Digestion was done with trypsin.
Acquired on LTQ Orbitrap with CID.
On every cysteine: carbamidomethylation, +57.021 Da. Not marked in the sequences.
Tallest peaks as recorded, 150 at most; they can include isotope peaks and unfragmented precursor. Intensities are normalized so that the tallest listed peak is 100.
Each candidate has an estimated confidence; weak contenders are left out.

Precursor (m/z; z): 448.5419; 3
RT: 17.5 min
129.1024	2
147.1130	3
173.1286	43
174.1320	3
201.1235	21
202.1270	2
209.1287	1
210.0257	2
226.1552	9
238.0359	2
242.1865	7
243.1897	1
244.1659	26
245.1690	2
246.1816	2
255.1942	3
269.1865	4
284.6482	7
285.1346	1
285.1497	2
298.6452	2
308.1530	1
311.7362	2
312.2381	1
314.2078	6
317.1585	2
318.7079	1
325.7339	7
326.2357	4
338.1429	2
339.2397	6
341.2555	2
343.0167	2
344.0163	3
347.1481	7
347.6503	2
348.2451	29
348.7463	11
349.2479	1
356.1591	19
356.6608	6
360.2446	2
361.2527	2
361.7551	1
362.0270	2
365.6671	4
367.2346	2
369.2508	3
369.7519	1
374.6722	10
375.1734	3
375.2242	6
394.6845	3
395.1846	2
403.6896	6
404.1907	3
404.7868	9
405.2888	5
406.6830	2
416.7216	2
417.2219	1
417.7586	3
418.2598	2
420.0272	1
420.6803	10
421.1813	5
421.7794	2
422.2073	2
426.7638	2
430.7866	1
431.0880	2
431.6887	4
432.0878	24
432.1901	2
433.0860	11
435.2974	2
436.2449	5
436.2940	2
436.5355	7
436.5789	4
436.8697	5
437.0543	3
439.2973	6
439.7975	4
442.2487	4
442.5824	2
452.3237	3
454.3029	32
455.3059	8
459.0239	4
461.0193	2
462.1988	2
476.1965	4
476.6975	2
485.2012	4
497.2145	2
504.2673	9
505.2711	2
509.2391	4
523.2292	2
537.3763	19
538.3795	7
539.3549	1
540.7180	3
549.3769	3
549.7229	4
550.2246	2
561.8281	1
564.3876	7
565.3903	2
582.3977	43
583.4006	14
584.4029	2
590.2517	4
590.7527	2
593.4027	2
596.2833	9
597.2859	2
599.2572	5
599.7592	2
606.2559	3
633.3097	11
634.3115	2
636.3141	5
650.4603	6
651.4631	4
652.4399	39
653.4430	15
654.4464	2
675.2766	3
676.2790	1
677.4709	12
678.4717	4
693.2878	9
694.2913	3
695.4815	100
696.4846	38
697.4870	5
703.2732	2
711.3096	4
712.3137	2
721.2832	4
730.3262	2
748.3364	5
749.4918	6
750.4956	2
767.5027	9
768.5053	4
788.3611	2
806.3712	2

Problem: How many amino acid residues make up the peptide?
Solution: A total of 11 residues.

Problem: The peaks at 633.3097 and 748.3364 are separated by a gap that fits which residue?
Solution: The match is aspartate (D): gap 115.0267, residue mass 115.0269.

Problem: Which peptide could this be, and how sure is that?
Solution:
- FHPDVDEEEVK, firm, 99%

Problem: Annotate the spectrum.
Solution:
  129.1024 y1-H2O
  147.1130 y1
  246.1816 y2
  285.1346 b2
  298.6452 b5++
  308.1530 y5-H2O++
  317.1585 y5++
  356.1591 b6++
  356.6608 b6++ M+1
  365.6671 y6-H2O++
  374.6722 y6++
  375.1734 y6++ M+1
  375.2242 y3
  420.6803 b7++
  421.1813 b7++ M+1
  476.1965 b8-H2O++
  476.6975 b8-H2O++ M+1
  485.2012 b8++
  497.2145 b4
  504.2673 y4
  505.2711 y4 M+1
  540.7180 b9-H2O++
  549.7229 b9++
  550.2246 b9++ M+1
  590.2517 b10-H2O++
  590.7527 b10-H2O++ M+1
  596.2833 b5
  597.2859 b5 M+1
  599.2572 b10++
  599.7592 b10++ M+1
  633.3097 y5
  634.3115 y5 M+1
  711.3096 b6
  712.3137 b6 M+1
  730.3262 y6-H2O
  748.3364 y6

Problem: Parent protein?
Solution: NAD-specific glutamate dehydrogenase (gluD, Q99VD0), residues 75 to 85.

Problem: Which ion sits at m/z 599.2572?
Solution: The peak at m/z 599.2572 is the ion b10++, which here means the first 10 residues (FHPDVDEEEV), charge 2+.

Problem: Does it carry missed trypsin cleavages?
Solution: The peptide contains none.

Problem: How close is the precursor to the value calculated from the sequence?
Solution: The calculated value is m/z 448.5420, and the resulting error is -0.2 ppm.